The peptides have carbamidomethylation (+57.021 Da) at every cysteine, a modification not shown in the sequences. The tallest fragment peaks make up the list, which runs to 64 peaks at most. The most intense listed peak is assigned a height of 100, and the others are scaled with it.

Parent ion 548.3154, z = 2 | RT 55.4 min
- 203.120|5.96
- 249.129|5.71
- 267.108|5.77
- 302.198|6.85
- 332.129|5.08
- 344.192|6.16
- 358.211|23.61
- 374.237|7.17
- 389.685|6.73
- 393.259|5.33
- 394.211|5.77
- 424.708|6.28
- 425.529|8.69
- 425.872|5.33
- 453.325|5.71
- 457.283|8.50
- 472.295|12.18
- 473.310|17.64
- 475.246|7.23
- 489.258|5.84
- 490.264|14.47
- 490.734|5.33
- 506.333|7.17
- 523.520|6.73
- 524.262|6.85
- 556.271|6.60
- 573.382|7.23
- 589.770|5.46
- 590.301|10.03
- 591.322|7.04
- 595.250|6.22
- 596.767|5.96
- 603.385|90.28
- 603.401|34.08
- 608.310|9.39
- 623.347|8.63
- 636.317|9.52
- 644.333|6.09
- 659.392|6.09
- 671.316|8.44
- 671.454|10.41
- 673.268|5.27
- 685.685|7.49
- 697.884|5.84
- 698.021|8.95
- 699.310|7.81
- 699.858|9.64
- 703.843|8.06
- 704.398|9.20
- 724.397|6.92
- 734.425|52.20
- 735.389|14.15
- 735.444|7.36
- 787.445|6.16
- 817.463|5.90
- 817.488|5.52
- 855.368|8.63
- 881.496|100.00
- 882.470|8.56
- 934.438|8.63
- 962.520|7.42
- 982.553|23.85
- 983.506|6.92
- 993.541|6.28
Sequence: LTFMPIFVK 0.99
Modifications: none; Elemental formula: C55H86N10O11S; Intensity explained: 44%; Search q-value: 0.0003; Measured neutral mass: 1094.616 Da
Assigned peaks: y7 = 881.50; y5 = 603.39; y6 = 734.43; y8 = 982.55; int(PIF) = 358.21; b5 = 590.30; int(PIFV) = 457.28; b4-H2O = 475.25; y4 = 506.33; y5²⁺ = 302.20; b3-H2O = 344.19

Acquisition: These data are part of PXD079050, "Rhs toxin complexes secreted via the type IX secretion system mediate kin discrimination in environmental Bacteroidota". The sample material stems from Chryseobacterium nematophagum. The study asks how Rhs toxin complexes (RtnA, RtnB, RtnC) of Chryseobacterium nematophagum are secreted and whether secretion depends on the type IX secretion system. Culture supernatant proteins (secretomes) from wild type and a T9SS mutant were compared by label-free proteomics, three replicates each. Experimental condition: material: culture supernatant (secreted proteins); time: overnight culture; extract: TCA precipitation. Proteins were cut into peptides with trypsin. Instrument used: timsTOF HT.